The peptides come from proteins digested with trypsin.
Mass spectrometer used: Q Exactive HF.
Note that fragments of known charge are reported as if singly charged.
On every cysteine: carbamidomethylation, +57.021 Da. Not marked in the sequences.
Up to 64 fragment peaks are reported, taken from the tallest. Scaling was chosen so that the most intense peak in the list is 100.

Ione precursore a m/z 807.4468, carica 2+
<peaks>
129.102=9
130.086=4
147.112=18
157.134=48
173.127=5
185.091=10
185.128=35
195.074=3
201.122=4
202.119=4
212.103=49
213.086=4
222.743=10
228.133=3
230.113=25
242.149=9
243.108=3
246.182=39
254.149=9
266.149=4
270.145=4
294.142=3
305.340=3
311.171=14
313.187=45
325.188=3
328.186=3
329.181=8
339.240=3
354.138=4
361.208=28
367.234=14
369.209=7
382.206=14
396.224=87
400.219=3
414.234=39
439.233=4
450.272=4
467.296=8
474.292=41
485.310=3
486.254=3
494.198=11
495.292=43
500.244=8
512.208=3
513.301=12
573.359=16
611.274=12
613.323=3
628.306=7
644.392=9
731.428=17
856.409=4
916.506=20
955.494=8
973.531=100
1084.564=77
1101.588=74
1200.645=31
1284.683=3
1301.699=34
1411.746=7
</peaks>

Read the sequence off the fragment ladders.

With m/z 807.4468 and charge 2+, the precursor has a neutral mass of 1612.879 Da.

Here is the y series, read from the C-terminus and starting from water plus a proton (19.018):
y1 147.112: +128.094 = K
y2 246.182: +99.070 = V
y3 361.208: +115.026 = D
y4 474.292: +113.084 = L/I
y5 573.359: +99.067 = V
y6 644.392: +71.033 = A
y7 731.428: +87.036 = S
y9 916.506: +185.078 = a gap, perhaps A + N, or G + Q
y10 973.531: +57.025 = G
y11 1101.588: +128.057 = Q
y12 1200.645: +99.057 = V
y13 1301.699: +101.054 = T
Subtract the last y ion from the whole peptide (MH+): 312.19 = a gap consistent with R + R

The b ions, taken from the N-terminus, build up from a proton (1.007):
b2 185.128: +184.121 = a gap, perhaps A + L/I
b3 313.187: +128.059 = Q
b4 414.234: +101.047 = T
b5 513.301: +99.067 = V

Reading, N- to C-terminus: <gap 184.121>QTVQG<gap 185.078>SAVLDVK (unresolved stretches are given as masses). Each L may be isoleucine.

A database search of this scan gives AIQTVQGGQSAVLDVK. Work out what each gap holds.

184.121 Da is AI, whose residues add up to 184.121.
185.078 Da is GQ, whose residues add up to 185.080.
Peptide mass: 1612.878 Da (calculated).

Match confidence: 99%
Peak assignments:
129.102,y1-18
130.086,y1-17
147.112,y1
157.134,a2
173.127,internal-TV-28
185.128,b2
201.122,internal-TV
202.119,internal-QT-28
212.103,internal-QT-18
228.133,internal-VQ
230.113,internal-QT
242.149,internal-IQ
243.108,internal-QGG
246.182,y2
311.171,internal-QTV-18
313.187,b3
328.186,internal-VLD
329.181,internal-QTV
361.208,y3
396.224,b4-18
414.234,b4
474.292,y4
485.310,a5
495.292,b5-18
513.301,b5
573.359,y5
644.392,y6
731.428,y7
916.506,y9
973.531,y10
1084.564,y11-17
1101.588,y11
1200.645,y12
1284.683,y13-17
1301.699,y13
1411.746,y14-18